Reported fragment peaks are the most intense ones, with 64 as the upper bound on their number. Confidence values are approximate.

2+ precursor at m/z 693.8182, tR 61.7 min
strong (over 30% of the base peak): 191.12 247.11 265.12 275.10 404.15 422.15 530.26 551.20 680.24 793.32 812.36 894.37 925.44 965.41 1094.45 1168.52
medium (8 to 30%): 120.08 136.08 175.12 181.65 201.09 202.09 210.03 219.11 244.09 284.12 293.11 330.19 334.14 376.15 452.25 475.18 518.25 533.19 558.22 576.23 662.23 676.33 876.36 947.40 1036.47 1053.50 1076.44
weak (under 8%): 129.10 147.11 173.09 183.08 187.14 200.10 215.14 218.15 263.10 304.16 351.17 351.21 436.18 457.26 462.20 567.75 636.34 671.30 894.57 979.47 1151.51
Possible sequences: {"AFDQID[Dehydrated]NAPEER": "85%"}
Formula: C59H87N17O22 | Monoisotopic mass: 1385.6212 Da | Backbone bonds with an ion: 7 of 11 | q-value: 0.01 | Protein's organism: Mycobacterium tuberculosis | Observed mass: 1385.622 Da | Stretches of unproven order: A1-F2, D6-A8, P9-E10
Peak annotations: 812.36 (y7) | 925.44 (y8) | 191.12 (a2) | 530.26 (y4) | 1168.52 (y10) | 120.08 (immonium F) | 1053.50 (y9) | 175.12 (y1) | 334.14 (b3) | 219.11 (b2) | 1036.47 (y9-NH3) | 518.25 (y9-H2O^2+) | 1151.51 (y10-NH3) | 462.20 (b4) | 304.16 (y2)

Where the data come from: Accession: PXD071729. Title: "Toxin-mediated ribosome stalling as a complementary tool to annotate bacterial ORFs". Organism(s): Mycobacterium tuberculosis H37Rv. The study uses induction of the ribosome-stalling toxin VapC4 in Mycobacterium tuberculosis to find newly synthesized proteins and help annotate open reading frames. A vapC4 expression plasmid was induced (or not) with anhydrotetracycline in a parental strain and a vapBC4 deletion strain, and nascent proteins were labelled and enriched. Cultures induced with anhydrotetracycline 36 h, labelled with azidohomoalanine 12 h; newly synthesized proteins captured on alkyne click-chemistry resin, on-column trypsin digestion; label-free LC-MS/MS on Orbitrap Eclipse. Enzymatic digestion was performed using trypsin. Spectra were acquired on Orbitrap Eclipse.